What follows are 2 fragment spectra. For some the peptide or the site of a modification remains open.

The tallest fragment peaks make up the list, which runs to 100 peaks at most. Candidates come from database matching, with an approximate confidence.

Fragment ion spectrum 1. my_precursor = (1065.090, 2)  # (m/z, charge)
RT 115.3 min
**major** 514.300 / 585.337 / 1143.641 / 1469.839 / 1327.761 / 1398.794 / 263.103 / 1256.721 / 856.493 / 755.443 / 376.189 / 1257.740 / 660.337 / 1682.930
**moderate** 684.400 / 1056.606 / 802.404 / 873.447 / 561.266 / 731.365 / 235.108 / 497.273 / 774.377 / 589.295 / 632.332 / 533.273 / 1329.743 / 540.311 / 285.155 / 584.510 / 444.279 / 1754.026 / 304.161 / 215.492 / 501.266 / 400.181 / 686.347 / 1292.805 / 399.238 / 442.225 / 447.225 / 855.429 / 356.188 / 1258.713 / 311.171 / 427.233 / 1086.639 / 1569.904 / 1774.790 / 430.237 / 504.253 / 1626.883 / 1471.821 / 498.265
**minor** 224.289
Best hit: DFLAGGVAAAISK(+72.02)TAVAPIER
ID confidence: medium
Also possible: none
Observed mass: 2128.165 Da
Annotated peaks:
235.108 → a2
263.103 → b2
285.155 → AGGV internal
304.161 → y2
376.189 → b3
399.238 → y3-H2O
447.225 → b4
497.273 → y4-NH3
504.253 → b5
514.300 → y4
533.273 → a6
561.266 → b6
585.337 → y5
660.337 → b7
684.400 → y6
731.365 → b8
755.443 → y7
802.404 → b9
855.429 → b10-H2O
856.493 → y8
873.447 → b10
1056.606 → y9
1143.641 → y10
1256.721 → y11
1327.761 → y12
1398.794 → y13
1469.839 → y14
1682.930 → y17

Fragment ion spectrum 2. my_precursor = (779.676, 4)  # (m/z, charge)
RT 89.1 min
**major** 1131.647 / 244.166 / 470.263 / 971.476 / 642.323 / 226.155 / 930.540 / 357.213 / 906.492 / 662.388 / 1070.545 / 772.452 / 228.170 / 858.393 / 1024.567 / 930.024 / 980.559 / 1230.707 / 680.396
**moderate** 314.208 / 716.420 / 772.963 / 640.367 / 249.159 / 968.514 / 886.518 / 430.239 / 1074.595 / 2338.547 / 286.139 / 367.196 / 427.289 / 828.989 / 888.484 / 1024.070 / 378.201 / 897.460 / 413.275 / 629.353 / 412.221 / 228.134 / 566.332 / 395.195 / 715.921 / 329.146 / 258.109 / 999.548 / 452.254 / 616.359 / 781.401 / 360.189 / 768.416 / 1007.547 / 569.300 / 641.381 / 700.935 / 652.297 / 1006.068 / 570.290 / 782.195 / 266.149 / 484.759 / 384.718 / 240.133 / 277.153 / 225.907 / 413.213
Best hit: VKEPSVQEATSTSDILK(+72.02)VPKPEPIPEPK
ID confidence: medium
Also possible: none
Observed mass: 3114.675 Da
Annotated peaks:
226.155 → y2-H2O
228.134 → VQ internal
228.170 → b2
244.166 → y2
258.109 → QE internal
314.208 → LK(+72.02) internal
329.146 → QEA internal
357.213 → b3
384.718 → b7++
412.221 → PSVQ internal
413.275 → LK(+72.02)V internal
427.289 → ILK(+72.02) internal
452.254 → y4-H2O
470.263 → y4
484.759 → b9++
566.332 → y10++
570.290 → b11-NH3++
640.367 → b6
662.388 → y6-H2O
680.396 → y6
715.921 → y12++
768.416 → b7
772.452 → y13++
828.989 → y14++
886.518 → y15++
888.484 → y8-H2O
897.460 → b8
906.492 → y8
930.024 → y16++
968.514 → b9
980.559 → y17++
1024.070 → y18++
1024.567 → y18++ 13C
1074.595 → y19++
1131.647 → y10
1230.707 → y11

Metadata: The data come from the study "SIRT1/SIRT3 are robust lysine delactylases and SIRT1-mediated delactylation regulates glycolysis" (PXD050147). In terms of species, the sample is from Homo sapiens. The study asks whether the sirtuins SIRT1 and SIRT3 remove lysine lactylation (Kla) and which proteins they target. Proteins from wild-type, SIRT1 knockout and SIRT3 knockout HepG2 cells were digested, and lactylated or acetylated peptides were enriched with pan-specific antibodies and quantified. Experimental condition: strain: HepG2; material: cells; health: hepatoblastoma; genotype: SIRT1 knockout; extract: lysine lactylation peptide enrichment (pan anti-Kla). Enzyme used for proteolysis: trypsin. Acquired on Q Exactive HF with HCD.